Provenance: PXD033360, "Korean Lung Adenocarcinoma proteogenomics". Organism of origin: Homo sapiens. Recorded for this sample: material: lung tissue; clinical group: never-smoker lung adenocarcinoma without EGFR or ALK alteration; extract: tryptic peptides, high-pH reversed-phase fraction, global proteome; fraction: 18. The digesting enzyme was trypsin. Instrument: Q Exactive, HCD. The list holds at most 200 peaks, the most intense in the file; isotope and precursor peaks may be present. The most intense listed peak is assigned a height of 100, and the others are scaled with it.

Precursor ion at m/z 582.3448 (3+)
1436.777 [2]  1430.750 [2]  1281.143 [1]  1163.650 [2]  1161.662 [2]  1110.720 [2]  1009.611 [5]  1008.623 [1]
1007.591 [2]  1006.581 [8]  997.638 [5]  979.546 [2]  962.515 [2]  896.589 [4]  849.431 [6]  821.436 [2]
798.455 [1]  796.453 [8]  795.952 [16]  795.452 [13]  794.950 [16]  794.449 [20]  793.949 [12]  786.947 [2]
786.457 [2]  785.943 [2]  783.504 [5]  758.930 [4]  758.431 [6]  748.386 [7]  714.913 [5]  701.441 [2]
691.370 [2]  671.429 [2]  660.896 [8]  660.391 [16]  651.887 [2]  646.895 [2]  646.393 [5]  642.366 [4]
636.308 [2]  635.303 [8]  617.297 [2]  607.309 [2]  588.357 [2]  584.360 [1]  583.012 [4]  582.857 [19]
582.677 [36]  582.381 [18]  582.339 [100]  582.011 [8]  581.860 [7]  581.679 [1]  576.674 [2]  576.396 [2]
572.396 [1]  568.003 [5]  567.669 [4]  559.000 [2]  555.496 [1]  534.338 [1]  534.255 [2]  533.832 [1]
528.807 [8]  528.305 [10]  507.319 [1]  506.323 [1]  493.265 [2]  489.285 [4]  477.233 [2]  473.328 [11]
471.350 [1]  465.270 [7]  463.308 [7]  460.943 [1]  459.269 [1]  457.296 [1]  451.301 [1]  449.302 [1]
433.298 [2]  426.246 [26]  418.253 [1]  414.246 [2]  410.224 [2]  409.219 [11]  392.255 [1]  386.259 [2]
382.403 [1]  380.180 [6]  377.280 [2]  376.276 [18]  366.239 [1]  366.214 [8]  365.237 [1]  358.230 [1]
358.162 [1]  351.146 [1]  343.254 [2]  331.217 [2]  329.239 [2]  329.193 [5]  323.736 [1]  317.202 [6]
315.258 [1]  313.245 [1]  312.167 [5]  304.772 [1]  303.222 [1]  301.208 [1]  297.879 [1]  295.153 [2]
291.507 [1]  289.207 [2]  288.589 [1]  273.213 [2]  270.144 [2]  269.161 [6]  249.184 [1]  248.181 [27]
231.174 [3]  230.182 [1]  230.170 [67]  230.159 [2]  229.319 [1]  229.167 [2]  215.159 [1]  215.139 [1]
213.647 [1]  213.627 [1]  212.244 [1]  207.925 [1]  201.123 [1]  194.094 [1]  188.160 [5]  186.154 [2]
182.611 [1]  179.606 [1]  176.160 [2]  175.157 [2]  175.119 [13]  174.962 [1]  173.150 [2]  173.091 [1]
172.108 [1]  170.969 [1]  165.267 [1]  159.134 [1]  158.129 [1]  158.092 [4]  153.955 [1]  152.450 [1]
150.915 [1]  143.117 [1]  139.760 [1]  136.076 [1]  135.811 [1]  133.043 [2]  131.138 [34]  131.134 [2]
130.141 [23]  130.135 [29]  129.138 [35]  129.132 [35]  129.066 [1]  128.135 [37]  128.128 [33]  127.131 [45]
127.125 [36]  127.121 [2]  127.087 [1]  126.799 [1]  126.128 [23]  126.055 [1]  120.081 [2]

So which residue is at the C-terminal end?
The residue is arginine (R).

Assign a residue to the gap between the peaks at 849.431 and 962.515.
Taking the difference yields 113.084, in agreement with leucine or isoleucine (L/I), residue mass 113.084.

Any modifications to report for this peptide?
Yes, the peptide bears a TMT 6/10/11-plex tag on the N-terminus, carbamidomethylation on C2 and a TMT 6/10/11-plex tag on K8.

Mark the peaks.
y1 +R at 175.119, y3 +PG at 329.193, y4 +P at 426.246, y4²⁺ at 213.627, y5 +K[TMT6plex] at 783.504, y5²⁺ at 392.255, y6 +L at 896.589, y7 +T at 997.638, y8 +L at 1110.720, y11²⁺ +C[Carbamidomethyl]GT at 714.913, b1 +[TMT6plex]-S at 317.202, b2 +C[Carbamidomethyl] at 477.233, b3 +G at 534.255, b4 +T at 635.303, b5 +L at 748.386, b6 +T at 849.431, b7 +L at 962.515, b8²⁺ +K[TMT6plex] at 660.391, y1-NH3 at 158.092, y3-NH3 at 312.167, y4-NH3 at 409.219, b4-H2O at 617.297, a1 at 289.207, a4 at 607.309, a6 at 821.436, parent³⁺ at 582.339, TLK[TMT6plex] internal at 572.396, immonium C(cam) at 133.043, cleaved tag at 230.170, reporter ion at 126.128, reporter ion at 127.121, reporter ion at 127.125, reporter ion at 127.131, reporter ion at 128.128, reporter ion at 128.135, reporter ion at 129.132, reporter ion at 129.138, reporter ion at 130.135, reporter ion at 130.141, reporter ion at 131.134, reporter ion at 131.138, cleaved tag M+1 at 231.174, y4-NH3 M+1 at 410.224, parent³⁺ M+1 at 582.677, parent³⁺ M+2 at 583.012, b4 M+1 at 636.308, b8²⁺ M+1 at 660.896

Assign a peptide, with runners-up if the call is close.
{"[TMT6plex]-SC[Carbamidomethyl]GTLTLK[TMT6plex]PPGR": "firm"}

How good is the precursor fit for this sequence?
With a calculated m/z of 582.3430, the error comes to +3.1 ppm.